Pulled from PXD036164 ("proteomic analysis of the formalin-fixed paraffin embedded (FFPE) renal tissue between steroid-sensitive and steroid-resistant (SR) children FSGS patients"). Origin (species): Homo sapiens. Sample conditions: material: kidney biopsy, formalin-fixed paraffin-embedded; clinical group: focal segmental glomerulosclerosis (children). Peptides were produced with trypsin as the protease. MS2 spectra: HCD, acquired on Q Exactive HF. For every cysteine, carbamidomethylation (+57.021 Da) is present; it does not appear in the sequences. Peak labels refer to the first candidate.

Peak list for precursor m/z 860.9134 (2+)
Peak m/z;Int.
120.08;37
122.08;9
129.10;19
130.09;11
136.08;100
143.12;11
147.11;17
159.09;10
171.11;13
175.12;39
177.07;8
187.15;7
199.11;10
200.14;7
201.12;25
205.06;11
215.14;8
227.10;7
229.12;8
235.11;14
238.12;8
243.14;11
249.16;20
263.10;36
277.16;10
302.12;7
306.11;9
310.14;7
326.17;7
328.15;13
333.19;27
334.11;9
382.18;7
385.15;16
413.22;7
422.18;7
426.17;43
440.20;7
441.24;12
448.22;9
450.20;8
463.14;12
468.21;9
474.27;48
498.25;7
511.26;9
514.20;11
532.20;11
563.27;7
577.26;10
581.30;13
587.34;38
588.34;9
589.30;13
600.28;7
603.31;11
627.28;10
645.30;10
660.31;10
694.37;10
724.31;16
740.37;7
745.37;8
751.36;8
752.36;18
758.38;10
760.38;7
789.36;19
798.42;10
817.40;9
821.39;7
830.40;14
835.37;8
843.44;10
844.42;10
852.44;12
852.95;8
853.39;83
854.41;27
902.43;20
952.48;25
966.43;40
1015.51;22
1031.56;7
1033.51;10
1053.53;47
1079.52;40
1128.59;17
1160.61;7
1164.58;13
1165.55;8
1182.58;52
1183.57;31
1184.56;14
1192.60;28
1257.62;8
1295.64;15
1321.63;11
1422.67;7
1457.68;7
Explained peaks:
| m/z | ion |
|---|---|
| 175.12 | y1 |
| 474.27 | y4 |
| 589.30 | y5 |
| 752.36 | y6 |
| 853.39 | y7 |
| 952.48 | y8 |
| 1053.53 | y9 |
| 1182.58 | y10 |
| 1295.64 | y11 |
| 263.10 | b2 |
| 426.17 | b3 |
| 1164.58 | y10-H2O |
| 1165.55 | y10-NH3 |
| 235.11 | a2 |
| 120.08 | immonium F |
| 136.08 | immonium Y |
What it could be: {"FDYIETVTYDGIQ(+0.98)R": 0.95}
Chemical formula: C78H113N17O27
Calculated mass: 1719.7992 Da
Precursor error: +7.6 ppm
Protein match: Low-density lipoprotein receptor-related protein 2 (LRP2, P98164)
Residues: 578-591
Taxon: Homo sapiens
Neutral mass: 1719.812 Da